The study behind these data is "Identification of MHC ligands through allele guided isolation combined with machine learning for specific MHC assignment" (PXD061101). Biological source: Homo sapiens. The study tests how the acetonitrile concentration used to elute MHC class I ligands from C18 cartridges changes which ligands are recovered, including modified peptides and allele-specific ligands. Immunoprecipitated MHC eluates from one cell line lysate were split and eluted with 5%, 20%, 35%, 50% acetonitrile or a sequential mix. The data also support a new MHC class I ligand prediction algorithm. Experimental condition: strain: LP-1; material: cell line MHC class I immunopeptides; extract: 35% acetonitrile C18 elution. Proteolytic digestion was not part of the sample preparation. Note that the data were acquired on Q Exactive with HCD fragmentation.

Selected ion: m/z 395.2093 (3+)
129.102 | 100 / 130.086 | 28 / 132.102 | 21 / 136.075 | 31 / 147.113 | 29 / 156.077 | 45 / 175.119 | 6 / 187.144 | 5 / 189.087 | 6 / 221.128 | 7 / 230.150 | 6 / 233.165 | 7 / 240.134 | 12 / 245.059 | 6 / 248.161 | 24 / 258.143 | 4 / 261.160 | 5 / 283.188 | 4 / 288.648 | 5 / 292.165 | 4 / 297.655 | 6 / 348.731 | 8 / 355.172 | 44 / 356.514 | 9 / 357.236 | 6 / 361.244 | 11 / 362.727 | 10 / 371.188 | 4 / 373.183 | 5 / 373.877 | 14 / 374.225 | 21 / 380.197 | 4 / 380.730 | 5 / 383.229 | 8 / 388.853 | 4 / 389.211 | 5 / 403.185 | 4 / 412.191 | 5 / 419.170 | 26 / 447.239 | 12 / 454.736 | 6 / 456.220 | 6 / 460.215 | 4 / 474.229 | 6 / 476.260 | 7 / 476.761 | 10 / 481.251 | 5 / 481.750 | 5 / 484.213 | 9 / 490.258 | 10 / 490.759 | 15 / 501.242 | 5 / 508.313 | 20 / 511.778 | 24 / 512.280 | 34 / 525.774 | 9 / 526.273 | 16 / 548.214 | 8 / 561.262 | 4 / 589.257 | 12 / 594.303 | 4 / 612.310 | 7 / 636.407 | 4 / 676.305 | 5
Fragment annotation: y1 147.113 | y2 248.161 | y3 361.244 | y4 508.313 | y5 636.407 | y6^2+ 383.229 | b3 419.170 | b4 548.214 | b5 676.305 | b6^2+ 412.191 | y1-H2O 129.102 | y1-NH3 130.086 | y2-H2O 230.150 | y6-H2O^2+ 374.225 | b3-CH4SO 355.172 | b4-CH4SO 484.213 | b5-CH4SO 612.310 | b6-H2O^2+ 403.185 | parent-CH4SO^3+ 373.877
Top hit: RM[+15.9949]DEKFLTK (confident, 99%)
Mods: oxidation on M2
Formula: C51H86N14O16S
Precursor mass error: -0.5 ppm
Bond coverage: 6 of 8
Taxon: Homo sapiens
Order taken from the database: R1-D3
Likely co-fragmented peptide: DTRSEFYKH, charge 3, m/z 394.86; its peaks: y1 156.077 | b3 373.183 | b4 460.215 | b5 589.257 | y4 594.303